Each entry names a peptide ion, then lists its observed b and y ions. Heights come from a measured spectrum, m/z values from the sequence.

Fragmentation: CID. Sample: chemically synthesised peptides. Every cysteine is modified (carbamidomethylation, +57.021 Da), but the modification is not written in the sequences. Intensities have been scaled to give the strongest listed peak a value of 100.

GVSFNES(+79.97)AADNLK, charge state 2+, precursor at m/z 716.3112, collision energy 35
244.129|11 b3
260.197|8 y2
316.174|4 y6^2
374.240|18 y3
391.198|3 b4
399.673|14 y7^2
464.195|5 y8^2
489.267|30 y4
505.241|4 b5
521.216|5 y9^2
560.304|26 y5
594.750|40 y10^2
631.341|28 y6
634.283|9 b6
638.266|100 y11^2
687.800|28 y12^2
798.339|25 y7
801.281|2 b7
872.319|1 b8
927.382|9 y8
943.356|10 b9
1041.425|30 y9
1058.383|6 b10
1172.426|4 b11
1188.493|8 y10
1275.525|6 y11
1285.510|8 b12

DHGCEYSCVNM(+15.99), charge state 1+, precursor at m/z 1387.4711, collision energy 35
470.145|2 b4
539.195|2 y4
599.188|9 b5
626.227|3 y5
762.251|35 b6
789.291|5 y6
849.283|18 b7
918.333|4 y7
1009.314|28 b8
1078.364|2 y8
1108.382|100 b9
1135.385|25 y9
1222.425|79 b10
1272.444|26 y10

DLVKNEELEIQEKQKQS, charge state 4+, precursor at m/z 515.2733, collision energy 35
229.118|5 b2
328.187|1 b3
410.894|3 y10^3
414.709|2 b7^2
471.251|2 b8^2
494.775|3 y8^2
496.923|3 y12^3
559.296|13 y9^2
577.635|17 y14^3
610.658|100 y15^3
615.838|39 y10^2
618.357|2 y5
680.359|2 y11^2
828.410|2 b7

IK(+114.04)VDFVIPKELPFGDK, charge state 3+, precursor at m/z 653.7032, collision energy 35
319.161|2 y3
356.229|10 b2
408.734|3 b6^2
455.298|7 b3
466.230|2 y4
467.256|3 y8^2
515.782|65 y9^2
563.282|15 y5
570.325|7 b4
572.324|12 y10^2
577.850|4 b9^2
621.858|5 y11^2
642.372|19 b10^2
676.366|6 y6
695.392|23 y12^2
698.914|2 b11^2
717.393|9 b5
747.440|1 b12^2
752.906|19 y13^2
802.440|100 y14^2
805.409|16 y7
816.461|36 b6
820.974|1 b13^2
849.485|4 b14^2
906.998|9 b15^2
923.509|9 y15^2
929.545|31 b7
933.504|5 y8
1030.557|45 y9
1143.641|3 y10

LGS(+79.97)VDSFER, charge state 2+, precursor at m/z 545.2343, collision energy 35
171.113|6 b2
175.119|6 y1
304.162|11 y2
327.148|1 y5^2
338.111|9 b3
437.180|1 b4
451.230|35 y3
460.181|3 y7^2
488.692|3 y8^2
538.262|31 y4
552.207|3 b5
639.239|2 b6
653.289|100 y5
752.357|17 y6
915.350|1 b8
919.356|12 y7
976.377|11 y8

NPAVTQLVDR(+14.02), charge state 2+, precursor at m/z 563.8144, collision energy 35
189.135|8 y1
212.103|19 b2
283.140|30 b3
304.162|18 y2
373.214|6 y6^2
382.208|34 b4
403.230|24 y3
422.748|3 y7^2
458.267|12 y8^2
483.256|14 b5
506.793|41 y9^2
516.314|22 y4
611.315|10 b6
644.373|20 y5
724.399|11 b7
745.420|100 y6
823.467|13 b8
844.489|41 y7
915.526|18 y8
938.494|9 b9
1012.579|2 y9

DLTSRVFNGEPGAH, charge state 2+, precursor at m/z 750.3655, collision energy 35
227.114|2 y2
284.135|2 y3
381.188|48 y4
510.231|1 y5
567.252|6 y6
573.299|4 b5
585.786|2 y11^2
608.801|1 b11^2
636.310|5 y12^2
637.312|2 b12^2
672.367|8 b6
681.295|8 y7
692.852|28 y13^2
819.436|8 b7
828.363|6 y8
927.432|3 y9
933.479|10 b8
990.500|6 b9
1083.533|1 y10
1119.543|100 b10
1216.596|2 b11
1273.617|4 b12
1344.654|43 b13

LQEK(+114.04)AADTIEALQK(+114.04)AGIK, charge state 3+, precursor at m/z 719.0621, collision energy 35
242.150|23 b2
260.197|5 y2
317.218|36 y3
342.687|4 b5^2
371.193|25 b3
379.730|2 y6^2
388.255|43 y4
435.719|11 b7^2
471.790|21 y8^2
486.243|14 b8^2
536.311|12 y9^2
542.785|11 b9^2
592.854|9 y10^2
607.307|16 b10^2
613.330|27 b4
630.393|77 y5
642.825|79 b11^2
684.367|30 b5
699.367|14 b12^2
700.891|52 y12^2
736.409|11 y13^2
755.405|23 b6
758.452|100 y6
763.396|11 b13^2
771.928|45 y14^2
870.432|23 b7
871.536|66 y7
884.465|43 b14^2
892.997|23 y15^2
919.984|50 b15^2
942.573|55 y8
948.495|89 b16^2
957.518|96 y16^2
971.479|23 b8
1005.037|96 b17^2
1021.547|5 y17^2
1071.616|43 y9
1084.563|21 b9
1184.700|4 y10
1213.606|14 b10
1284.643|16 b11
1285.747|12 y11
1397.727|14 b12
1525.786|5 b13

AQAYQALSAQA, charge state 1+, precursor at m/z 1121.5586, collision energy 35
434.203|3 b4
560.304|4 y6
562.262|4 b5
633.299|10 b6
688.362|6 y7
746.383|36 b7
833.415|27 b8
851.426|6 y8
904.452|81 b9
922.463|3 y9
1032.511|100 b10

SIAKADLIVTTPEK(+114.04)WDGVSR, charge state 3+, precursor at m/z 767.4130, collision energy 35
262.151|3 y2
400.255|2 b4
418.241|15 y4
456.282|4 b9^2
471.293|2 b5
481.246|5 y7^2
506.806|3 b10^2
533.268|9 y5
545.767|2 y8^2
557.329|1 b11^2
586.320|4 b6
594.294|100 y9^2
644.818|24 y10^2
670.377|1 b13^2
695.341|11 y11^2
699.404|8 b7
719.347|18 y6
744.876|11 y12^2
791.446|2 b14^2
801.418|2 y13^2
812.488|25 b8
857.960|5 y14^2
884.486|3 b15^2
911.556|17 b9
915.473|4 y15^2
941.999|10 b16^2
950.992|11 y16^2
961.485|6 y7
1012.604|10 b10
1015.039|5 y17^2
1020.044|3 b18^2
1050.558|16 y18^2
1063.560|2 b19^2
1090.528|3 y8
1113.651|14 b11
1187.580|49 y9
1288.628|6 y10
1389.676|5 y11
1488.744|1 y12

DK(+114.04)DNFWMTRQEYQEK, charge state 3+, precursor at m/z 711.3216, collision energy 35
358.172|4 b2
473.199|3 b3
490.743|3 y7^2
541.267|7 y8^2
567.277|4 y4
587.242|1 b4
606.788|13 y9^2
654.793|4 b9^2
696.320|3 y5
699.827|14 y10^2
734.310|2 b5
773.361|12 y11^2
783.344|3 b11^2
824.378|2 y6
830.383|30 y12^2
864.875|1 b12^2
887.896|100 y13^2
920.390|2 b6
928.905|2 b13^2
980.480|2 y7
993.426|3 b14^2
1008.965|4 y14^2

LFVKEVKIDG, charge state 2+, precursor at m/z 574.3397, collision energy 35
191.066|4 y2
261.160|36 b2
304.150|7 y3
360.228|9 b3
394.729|10 y7^2
422.768|6 b7^2
432.245|15 y4
444.263|47 y8^2
479.310|34 b8^2
488.323|8 b4
517.798|35 y9^2
531.314|20 y5
536.824|100 b9^2
617.366|14 b5
660.356|34 y6
716.434|29 b6
788.451|55 y7
844.529|23 b7
887.520|42 y8
957.613|11 b8
1034.588|2 y9

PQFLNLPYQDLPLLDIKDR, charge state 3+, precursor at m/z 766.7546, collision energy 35
226.119|4 b2
290.146|1 y2
373.187|8 b3
418.241|2 y3
485.290|22 y8^2
486.271|10 b4
531.325|10 y4
541.832|12 y9^2
599.346|4 y10^2
600.314|10 b5
646.352|13 y5
663.375|3 y11^2
713.398|33 b6
744.906|3 y12^2
759.436|7 y6
793.433|76 y13^2
849.975|22 y14^2
872.520|5 y7
906.996|36 y15^2
963.538|31 y16^2
969.573|61 y8
973.514|3 b8
1037.073|100 y17^2
1062.572|7 b18^2
1082.657|6 y9
1101.573|4 b9
1197.684|5 y10
1216.600|15 b10
1325.742|1 y11
1329.684|8 b11
1585.858|2 y13